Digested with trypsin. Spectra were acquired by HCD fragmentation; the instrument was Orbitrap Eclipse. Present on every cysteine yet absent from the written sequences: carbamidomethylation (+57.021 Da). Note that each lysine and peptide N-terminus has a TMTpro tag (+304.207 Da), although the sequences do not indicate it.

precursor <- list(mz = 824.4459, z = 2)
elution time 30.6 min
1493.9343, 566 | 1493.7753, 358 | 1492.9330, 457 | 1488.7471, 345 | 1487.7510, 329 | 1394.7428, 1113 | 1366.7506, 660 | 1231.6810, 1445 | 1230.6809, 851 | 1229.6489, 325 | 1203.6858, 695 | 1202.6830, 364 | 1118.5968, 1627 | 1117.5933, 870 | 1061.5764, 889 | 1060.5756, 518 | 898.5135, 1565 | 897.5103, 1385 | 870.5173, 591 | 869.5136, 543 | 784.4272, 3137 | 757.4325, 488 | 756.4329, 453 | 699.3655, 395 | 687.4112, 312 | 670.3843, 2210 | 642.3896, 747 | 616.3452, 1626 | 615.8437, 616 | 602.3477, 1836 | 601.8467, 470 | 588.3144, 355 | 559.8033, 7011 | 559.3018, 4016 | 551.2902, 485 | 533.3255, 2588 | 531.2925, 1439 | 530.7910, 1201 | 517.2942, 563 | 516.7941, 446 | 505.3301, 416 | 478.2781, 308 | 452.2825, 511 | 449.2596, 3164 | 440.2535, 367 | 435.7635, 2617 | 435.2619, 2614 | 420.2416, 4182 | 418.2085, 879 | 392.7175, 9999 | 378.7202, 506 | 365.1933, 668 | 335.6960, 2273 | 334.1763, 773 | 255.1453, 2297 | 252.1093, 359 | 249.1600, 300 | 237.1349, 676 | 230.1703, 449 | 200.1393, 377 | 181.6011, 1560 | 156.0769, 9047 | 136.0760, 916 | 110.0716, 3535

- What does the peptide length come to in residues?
  11 amino acid residues.

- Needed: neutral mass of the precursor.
  1646.877 Da. Working: subtract the proton mass 1.00728 from the m/z, then multiply by 2.

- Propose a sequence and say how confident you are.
  DIHNIYGLYVH (0.99)

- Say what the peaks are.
  110.0716 is Imm-H | 136.0760 is Imm-Y | 156.0769 is y1 | 237.1349 is y2-H2O | 252.1093 is internal HN | 255.1453 is y2 | 334.1763 is internal IYG | 365.1933 is internal IHN | 418.2085 is y3 | 420.2416 is b1 | 440.2535 is b5-H2O(2+) | 449.2596 is b5(2+) | 478.2781 is internal IHNI | 505.3301 is a2 | 530.7910 is b6(2+) | 531.2925 is y4 | 533.3255 is b2 | 559.3018 is b7(2+) | 588.3144 is y5 | 615.8437 is b8(2+) | 642.3896 is a3 | 670.3843 is b3 | 756.4329 is a4 | 784.4272 is b4 | 869.5136 is a5 | 870.5173 is a5 iso1 | 897.5103 is b5 | 898.5135 is b5 iso1 | 1060.5756 is b6 | 1117.5933 is b7 | 1202.6830 is a8 | 1230.6809 is b8